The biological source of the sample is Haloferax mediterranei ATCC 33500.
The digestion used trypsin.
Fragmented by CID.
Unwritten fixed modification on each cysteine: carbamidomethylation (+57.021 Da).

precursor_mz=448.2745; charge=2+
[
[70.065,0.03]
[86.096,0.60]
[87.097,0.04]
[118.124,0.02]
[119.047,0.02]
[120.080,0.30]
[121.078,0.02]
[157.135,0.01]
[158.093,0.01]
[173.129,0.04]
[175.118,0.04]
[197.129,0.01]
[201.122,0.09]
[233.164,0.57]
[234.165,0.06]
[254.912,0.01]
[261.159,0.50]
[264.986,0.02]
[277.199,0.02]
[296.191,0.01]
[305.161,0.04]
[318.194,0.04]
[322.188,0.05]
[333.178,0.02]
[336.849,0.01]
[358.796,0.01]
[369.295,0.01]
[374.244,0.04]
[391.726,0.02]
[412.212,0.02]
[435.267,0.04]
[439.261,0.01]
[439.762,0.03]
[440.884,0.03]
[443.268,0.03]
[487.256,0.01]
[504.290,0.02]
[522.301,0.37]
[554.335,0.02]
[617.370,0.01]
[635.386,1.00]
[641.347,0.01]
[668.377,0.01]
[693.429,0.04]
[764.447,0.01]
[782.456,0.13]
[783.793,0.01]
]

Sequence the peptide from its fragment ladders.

The precursor at m/z 448.2745 with charge 2+ has a neutral mass of 894.534 Da.

The y ions, taken from the C-terminus, build up from water plus a proton (19.018):
y1 175.118: +156.100 = R
y2 322.188: +147.070 = F
y3 435.267: +113.079 = L/I
y4 522.301: +87.034 = S
y5 635.386: +113.085 = L/I
y6 782.456: +147.070 = F
The gap from the last y ion to the whole peptide (MH+) is 113.09, which corresponds to L/I

b ions in order from the N-terminus, measured from a proton (1.007):
b2 261.159: +260.152 = a gap that fits F + L/I (order open)
b3 374.244: +113.085 = L/I

The spectrum matches LFLSLFR, whose calculated mass is 894.533 Da. Caveat: nothing in these steps tells L from I.

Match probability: 0.99
Ion assignments: imm(L/I) (86.096), imm(L/I) 13C (87.097), imm(F) (120.080), y1-17 (158.093), LS-28 internal (173.129), y1 (175.118), LS internal (201.122), a2 (233.164), b2 (261.159), y2-17 (305.161), y5^2+ (318.194), y2 (322.188), b3 (374.244), y6^2+ (391.726), y3 (435.267), parent-18^2+ (439.261), parent-17^2+ (439.762), b4-18 (443.268), y4-18 (504.290), y4 (522.301), y5-18 (617.370), y5 (635.386), y6-18 (764.447), y6 (782.456)